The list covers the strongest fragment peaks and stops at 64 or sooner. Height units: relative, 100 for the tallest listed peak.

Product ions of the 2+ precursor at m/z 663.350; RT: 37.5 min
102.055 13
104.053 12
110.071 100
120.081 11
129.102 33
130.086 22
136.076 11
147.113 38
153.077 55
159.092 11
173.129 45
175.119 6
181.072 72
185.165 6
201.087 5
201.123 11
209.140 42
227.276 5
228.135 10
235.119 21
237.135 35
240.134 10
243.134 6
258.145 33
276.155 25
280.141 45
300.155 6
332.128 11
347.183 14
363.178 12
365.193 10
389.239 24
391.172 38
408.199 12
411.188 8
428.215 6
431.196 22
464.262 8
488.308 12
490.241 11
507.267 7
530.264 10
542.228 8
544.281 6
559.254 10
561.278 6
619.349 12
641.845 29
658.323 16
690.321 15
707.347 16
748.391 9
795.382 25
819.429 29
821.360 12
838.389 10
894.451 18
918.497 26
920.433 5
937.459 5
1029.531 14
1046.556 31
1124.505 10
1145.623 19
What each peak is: imm H at 110.07, b1 at 181.07, a1 at 153.08, b2 at 280.14, b3-NH3 at 391.17, y1 at 147.11, y2-H2O at 258.15, y1-H2O at 129.10, y9 at 1046.56, y7 at 819.43, y8 at 918.50, y2 at 276.16, y3 at 389.24, y1-NH3 at 130.09, internal VAEM at 431.20, y10 at 1145.62, b6 at 707.35, b6-NH3 at 690.32, y9-NH3 at 1029.53, imm E at 102.06, b3 at 408.20, b7-NH3 at 821.36, y5 at 619.35, y4 at 488.31, imm M at 104.05, b4-NH3 at 490.24, internal AEM at 332.13, b7 at 838.39, internal VQ at 228.14, y6 at 748.39, b7-NH3^2 at 411.19, b4 at 507.27, internal QVAE at 428.22, internal VAE at 300.16, b5-NH3 at 561.28, internal IE at 243.13, internal AE at 201.09, b8-NH3 at 920.43, b8 at 937.46
Sequence: [+43.0058]-HVQVAEMVIEK
Match probability: 90%
Modified residues: carbamylation on the N-terminus
Elemental formula: C57H96N16O18S
Theoretical neutral mass: 1324.6809 Da
Cleavages seen: 10 of 10
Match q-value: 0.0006
Precursor neutral mass: 1324.685 Da
Order taken from the database: none

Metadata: Enzyme: trypsin. Acquired with HCD fragmentation.